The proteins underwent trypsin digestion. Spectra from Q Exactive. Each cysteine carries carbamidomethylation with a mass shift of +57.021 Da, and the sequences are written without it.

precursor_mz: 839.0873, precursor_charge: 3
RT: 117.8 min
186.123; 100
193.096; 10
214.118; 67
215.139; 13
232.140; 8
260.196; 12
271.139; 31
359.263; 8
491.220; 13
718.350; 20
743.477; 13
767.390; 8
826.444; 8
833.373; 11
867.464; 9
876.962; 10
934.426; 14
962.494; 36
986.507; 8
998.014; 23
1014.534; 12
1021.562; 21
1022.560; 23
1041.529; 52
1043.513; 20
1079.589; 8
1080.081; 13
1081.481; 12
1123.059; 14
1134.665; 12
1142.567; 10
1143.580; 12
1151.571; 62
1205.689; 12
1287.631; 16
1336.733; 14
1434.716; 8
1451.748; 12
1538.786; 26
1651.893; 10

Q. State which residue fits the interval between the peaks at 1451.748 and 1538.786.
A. The observed gap, 87.038, agrees with the residue mass of serine (S), 87.032.

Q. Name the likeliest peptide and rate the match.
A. NVGYSAGNTLSDMAIYDRVEVLK - 99%

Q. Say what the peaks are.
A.
| m/z | ion |
|---|---|
| 260.196 | y2 |
| 359.263 | y3 |
| 743.477 | y6 |
| 1021.562 | y8 |
| 1205.689 | y10 |
| 1336.733 | y11 |
| 1451.748 | y12 |
| 1538.786 | y13 |
| 826.444 | y14²⁺ |
| 876.962 | y15²⁺ |
| 962.494 | y17²⁺ |
| 998.014 | y18²⁺ |
| 1041.529 | y19²⁺ |
| 1123.059 | y20²⁺ |
| 1151.571 | y21²⁺ |
| 214.118 | b2 |
| 271.139 | b3 |
| 1434.716 | y12-NH3 |
| 1142.567 | y21-H2O²⁺ |
| 186.123 | a2 |
| 215.139 | internal TL |
| 1022.560 | y8+i |

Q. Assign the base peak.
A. Assignment for m/z 186.123: a2, i.e. the first 2 residues (NV), charge 1+, minus CO.

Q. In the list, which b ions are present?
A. b2 and b3.

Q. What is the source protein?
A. Ferripyoverdine receptor (fpvA, P48632), residues 228 to 250.